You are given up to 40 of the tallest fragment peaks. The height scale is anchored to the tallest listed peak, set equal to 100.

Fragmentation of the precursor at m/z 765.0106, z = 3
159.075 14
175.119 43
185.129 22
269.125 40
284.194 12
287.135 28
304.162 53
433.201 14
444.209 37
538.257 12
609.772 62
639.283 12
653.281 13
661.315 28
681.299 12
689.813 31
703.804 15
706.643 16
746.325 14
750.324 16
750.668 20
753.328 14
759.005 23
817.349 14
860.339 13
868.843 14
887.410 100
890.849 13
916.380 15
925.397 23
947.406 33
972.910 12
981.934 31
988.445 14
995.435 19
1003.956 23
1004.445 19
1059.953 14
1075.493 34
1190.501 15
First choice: GTQLLEYFIDSTPEVEEER plus a calcium ion in place of two protons (+37.947 Da), site not determined
Confidence: 90%
Alternative assignments: none
Matched peaks: 159.08 (b2); 175.12 (y1); 269.13 (b3-H2O); 287.14 (b3); 304.16 (y2); 433.20 (y3); 444.21 (y7++); 538.26 (y9++); 661.32 (y5); 759.01 (p-H2O+++); 887.41 (y7); 890.85 (y14++); 947.41 (y15++); 988.45 (y8); 995.44 (y16-NH3++); 1003.96 (y16++); 1075.49 (y9); 1190.50 (y10)

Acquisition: The specimen is from Giardia lamblia ATCC 50803. Experimental condition: material: trophozoite cells; medium: TYI-S-33; strain: WB-C6; genotype: parental, metronidazole sensitive. Proteolysis was carried out with trypsin. Precursors were fragmented using HCD; instrument: Q Exactive Plus.